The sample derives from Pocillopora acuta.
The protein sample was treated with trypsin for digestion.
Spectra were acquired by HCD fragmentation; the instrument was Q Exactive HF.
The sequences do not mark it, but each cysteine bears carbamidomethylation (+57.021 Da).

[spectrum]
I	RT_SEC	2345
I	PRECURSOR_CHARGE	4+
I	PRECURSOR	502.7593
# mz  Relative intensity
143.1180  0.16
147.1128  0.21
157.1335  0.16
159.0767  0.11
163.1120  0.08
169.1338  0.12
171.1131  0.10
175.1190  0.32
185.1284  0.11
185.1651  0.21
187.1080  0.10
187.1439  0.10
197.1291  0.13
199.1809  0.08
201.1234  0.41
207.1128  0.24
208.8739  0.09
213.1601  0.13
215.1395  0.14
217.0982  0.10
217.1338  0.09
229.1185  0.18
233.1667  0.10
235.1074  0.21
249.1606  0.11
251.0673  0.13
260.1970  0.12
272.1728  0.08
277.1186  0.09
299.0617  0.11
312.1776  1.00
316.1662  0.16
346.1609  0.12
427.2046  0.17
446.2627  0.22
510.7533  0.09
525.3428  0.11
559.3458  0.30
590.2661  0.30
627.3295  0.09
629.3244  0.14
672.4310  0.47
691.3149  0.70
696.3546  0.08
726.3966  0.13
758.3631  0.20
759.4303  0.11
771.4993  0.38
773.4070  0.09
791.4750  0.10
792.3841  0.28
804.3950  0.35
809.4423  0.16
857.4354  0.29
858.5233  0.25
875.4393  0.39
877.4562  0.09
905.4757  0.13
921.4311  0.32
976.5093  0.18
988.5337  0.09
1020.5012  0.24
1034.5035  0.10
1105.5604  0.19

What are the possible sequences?
1. VEIRPMMYLALTYDHR, probability 99%

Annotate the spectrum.
y1 = 175.1190, y2 = 312.1776, y3 = 427.2046, y4 = 590.2661, y5 = 691.3149, y5(2+) = 346.1609, y6 = 804.3950, y7 = 875.4393, b2 = 229.1185, b6 = 726.3966, b7 = 857.4354, b8 = 1020.5012, b8(2+) = 510.7533, a2 = 201.1234